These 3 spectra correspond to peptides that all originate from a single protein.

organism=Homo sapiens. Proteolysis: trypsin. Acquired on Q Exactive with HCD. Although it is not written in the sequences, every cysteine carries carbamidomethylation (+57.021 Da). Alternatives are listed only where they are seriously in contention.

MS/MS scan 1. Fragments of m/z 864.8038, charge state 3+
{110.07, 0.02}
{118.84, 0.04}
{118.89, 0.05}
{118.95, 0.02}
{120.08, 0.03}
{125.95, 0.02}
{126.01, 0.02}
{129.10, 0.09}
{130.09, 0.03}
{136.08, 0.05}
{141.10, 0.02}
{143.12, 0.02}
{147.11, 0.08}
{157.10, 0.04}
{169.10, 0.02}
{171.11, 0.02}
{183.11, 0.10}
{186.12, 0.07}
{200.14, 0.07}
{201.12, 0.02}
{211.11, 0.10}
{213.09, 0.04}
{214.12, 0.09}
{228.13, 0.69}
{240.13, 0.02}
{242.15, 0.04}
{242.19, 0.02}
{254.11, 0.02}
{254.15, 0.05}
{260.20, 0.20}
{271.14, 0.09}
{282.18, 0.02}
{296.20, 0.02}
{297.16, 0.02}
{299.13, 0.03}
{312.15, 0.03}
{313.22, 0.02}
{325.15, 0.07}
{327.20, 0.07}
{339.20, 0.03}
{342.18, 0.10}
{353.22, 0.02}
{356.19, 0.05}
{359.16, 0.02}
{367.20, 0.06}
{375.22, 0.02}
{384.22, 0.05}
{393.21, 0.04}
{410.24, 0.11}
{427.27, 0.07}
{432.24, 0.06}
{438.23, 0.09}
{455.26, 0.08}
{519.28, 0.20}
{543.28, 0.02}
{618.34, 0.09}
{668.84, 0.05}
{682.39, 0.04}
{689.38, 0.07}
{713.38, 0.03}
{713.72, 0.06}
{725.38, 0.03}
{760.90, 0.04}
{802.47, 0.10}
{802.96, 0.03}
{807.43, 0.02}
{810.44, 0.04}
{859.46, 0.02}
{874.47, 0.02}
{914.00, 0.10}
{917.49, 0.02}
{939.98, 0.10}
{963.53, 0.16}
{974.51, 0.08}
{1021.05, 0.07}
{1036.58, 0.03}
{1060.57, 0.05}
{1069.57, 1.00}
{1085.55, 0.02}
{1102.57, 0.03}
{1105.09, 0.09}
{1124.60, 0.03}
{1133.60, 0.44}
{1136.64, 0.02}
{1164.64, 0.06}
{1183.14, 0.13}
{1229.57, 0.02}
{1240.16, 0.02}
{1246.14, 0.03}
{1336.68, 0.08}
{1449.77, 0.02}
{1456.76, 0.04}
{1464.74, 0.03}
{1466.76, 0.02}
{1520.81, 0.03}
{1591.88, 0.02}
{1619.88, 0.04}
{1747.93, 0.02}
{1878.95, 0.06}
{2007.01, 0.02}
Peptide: LNVGAPDVTLRGPSLQGDLAVSGDIK
How sure: 99%
Could also be: none close
Annotation: 129.10 = y1-H2O+, 130.09 = y1-NH3+, 141.10 = AP-CO internal, 143.12 = AV-CO internal, 147.11 = y1+, 157.10 = VG internal, 169.10 = AP internal, 171.11 = AV internal, 183.11 = VT-H2O internal, 186.12 = NV-CO internal, 200.14 = a2+, 201.12 = VT internal, 211.11 = b2-NH3+, 213.09 = PD internal, 214.12 = NV internal, 228.13 = b2+, 242.15 = LQ internal, 242.19 = y2-H2O+, 260.20 = y2+, 271.14 = NVG internal, 312.15 = PDV internal, 327.20 = b3+, 342.18 = NVGA internal, 359.16 = VSGD internal, 367.20 = b4-NH3+, 375.22 = y3+, 384.22 = b4+, 427.27 = a5+, 432.24 = y4+, 438.23 = b5-NH3+, 455.26 = b5+, 519.28 = y5+, 543.28 = y11-NH3++, 618.34 = y6+, 682.39 = PDVTLR internal, 689.38 = y7+, 802.47 = y8+, 914.00 = y18++, 917.49 = y9+, 963.53 = y19++, 974.51 = y10+, 1021.05 = y20++, 1060.57 = y21-H2O++, 1069.57 = y21++, 1085.55 = y11-NH3+, 1102.57 = y11+, 1105.09 = y22++, 1124.60 = y23-H2O++, 1133.60 = y23++, 1136.64 = b11+, 1183.14 = y24++, 1240.16 = y25++, 1456.76 = y15+

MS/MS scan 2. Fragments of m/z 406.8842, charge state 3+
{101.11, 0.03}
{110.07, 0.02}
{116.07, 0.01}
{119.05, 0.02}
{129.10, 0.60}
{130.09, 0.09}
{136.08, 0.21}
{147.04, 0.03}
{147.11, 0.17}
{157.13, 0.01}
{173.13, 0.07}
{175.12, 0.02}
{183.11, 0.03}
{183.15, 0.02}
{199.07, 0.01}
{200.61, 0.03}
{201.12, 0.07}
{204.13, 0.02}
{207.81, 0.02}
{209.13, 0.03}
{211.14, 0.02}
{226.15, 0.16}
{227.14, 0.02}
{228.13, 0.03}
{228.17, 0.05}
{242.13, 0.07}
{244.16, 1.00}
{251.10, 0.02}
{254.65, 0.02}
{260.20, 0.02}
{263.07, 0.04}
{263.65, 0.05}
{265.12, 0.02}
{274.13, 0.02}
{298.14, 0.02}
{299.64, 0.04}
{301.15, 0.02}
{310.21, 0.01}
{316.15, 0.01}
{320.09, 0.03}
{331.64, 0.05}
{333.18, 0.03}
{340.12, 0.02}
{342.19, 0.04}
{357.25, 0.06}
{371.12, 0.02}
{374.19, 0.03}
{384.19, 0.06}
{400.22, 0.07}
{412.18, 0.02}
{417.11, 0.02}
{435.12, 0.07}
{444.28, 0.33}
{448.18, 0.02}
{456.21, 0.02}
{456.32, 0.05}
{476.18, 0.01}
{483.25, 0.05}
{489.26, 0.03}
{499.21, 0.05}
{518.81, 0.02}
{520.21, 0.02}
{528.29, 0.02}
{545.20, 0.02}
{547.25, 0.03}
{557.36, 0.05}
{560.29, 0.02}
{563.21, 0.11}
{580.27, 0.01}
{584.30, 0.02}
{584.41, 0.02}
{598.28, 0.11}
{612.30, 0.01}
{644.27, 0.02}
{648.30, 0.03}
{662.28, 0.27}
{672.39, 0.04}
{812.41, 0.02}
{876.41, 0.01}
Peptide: VKGDM(ox)DISLPK
How sure: 99%
Could also be: none close
Annotation: 101.11 = K immonium, 129.10 = y1-H2O+, 130.09 = y1-NH3+, 147.11 = y1+, 173.13 = IS-CO internal, 183.11 = IS-H2O internal, 200.61 = b4++, 201.12 = IS internal, 211.14 = b2-NH3+, 226.15 = y2-H2O+, 227.14 = y2-NH3+, 228.17 = b2+, 244.16 = y2+, 263.07 = DM(ox) internal, 274.13 = b5++, 298.14 = DIS-H2O internal, 301.15 = KGD internal, 316.15 = DIS internal, 320.09 = GDM(ox) internal, 331.64 = b6++, 357.25 = y3+, 400.22 = b4+, 435.12 = GDM(ox)D internal, 444.28 = y4+, 448.18 = KGDM(ox) internal, 483.25 = b5-CH4SO+, 528.29 = y10-CH4SO++, 547.25 = b5+, 557.36 = y5+, 560.29 = y10++, 598.28 = b6-CH4SO+, 644.27 = b6-H2O+, 662.28 = b6+, 672.39 = y6+

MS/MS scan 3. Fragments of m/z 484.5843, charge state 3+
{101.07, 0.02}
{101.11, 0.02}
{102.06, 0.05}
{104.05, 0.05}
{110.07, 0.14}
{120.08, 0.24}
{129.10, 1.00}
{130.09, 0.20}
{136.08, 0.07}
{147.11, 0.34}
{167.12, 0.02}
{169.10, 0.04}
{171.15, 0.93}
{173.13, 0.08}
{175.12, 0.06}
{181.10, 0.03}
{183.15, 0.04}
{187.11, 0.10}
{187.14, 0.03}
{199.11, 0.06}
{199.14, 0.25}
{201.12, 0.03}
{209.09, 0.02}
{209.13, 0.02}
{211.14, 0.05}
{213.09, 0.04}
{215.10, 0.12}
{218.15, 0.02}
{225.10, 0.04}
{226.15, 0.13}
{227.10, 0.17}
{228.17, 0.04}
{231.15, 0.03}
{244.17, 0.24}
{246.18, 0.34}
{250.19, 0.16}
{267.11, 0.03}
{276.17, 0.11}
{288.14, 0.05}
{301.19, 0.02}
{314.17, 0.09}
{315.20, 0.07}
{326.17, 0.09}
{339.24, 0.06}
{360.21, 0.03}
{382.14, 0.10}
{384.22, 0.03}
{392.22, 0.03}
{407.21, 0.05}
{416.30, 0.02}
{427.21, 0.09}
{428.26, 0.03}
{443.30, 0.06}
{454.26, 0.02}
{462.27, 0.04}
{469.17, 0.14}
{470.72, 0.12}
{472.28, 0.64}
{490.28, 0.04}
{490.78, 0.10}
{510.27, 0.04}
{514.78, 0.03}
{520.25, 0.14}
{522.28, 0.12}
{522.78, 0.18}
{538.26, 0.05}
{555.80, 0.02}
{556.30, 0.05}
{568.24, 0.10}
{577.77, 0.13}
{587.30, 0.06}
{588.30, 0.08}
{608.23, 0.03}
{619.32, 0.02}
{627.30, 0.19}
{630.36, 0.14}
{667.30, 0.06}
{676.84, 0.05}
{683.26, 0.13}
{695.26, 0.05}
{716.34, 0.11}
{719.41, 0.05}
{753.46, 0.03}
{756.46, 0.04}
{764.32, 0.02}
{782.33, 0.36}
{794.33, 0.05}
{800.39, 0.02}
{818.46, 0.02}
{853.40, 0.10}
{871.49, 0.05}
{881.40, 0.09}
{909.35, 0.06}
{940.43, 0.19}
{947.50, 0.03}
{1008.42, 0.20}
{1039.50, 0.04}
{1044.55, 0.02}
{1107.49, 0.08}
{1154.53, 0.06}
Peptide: FKM(ox)PDM(ox)NIKAPK
How sure: 98%
Could also be: none close
Annotation: 101.11 = K immonium, 104.05 = M immonium, 120.08 = F immonium, 129.10 = y1-H2O+, 130.09 = y1-NH3+, 147.11 = y1+, 226.15 = y2-H2O+, 244.17 = y2+, 276.17 = b2+, 315.20 = y3+, 443.30 = y4+, 520.25 = b4+, 753.46 = y7-CH4SO+, 782.33 = b6+

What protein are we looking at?
Neuroblast differentiation-associated protein AHNAK (AHNAK, Q09666).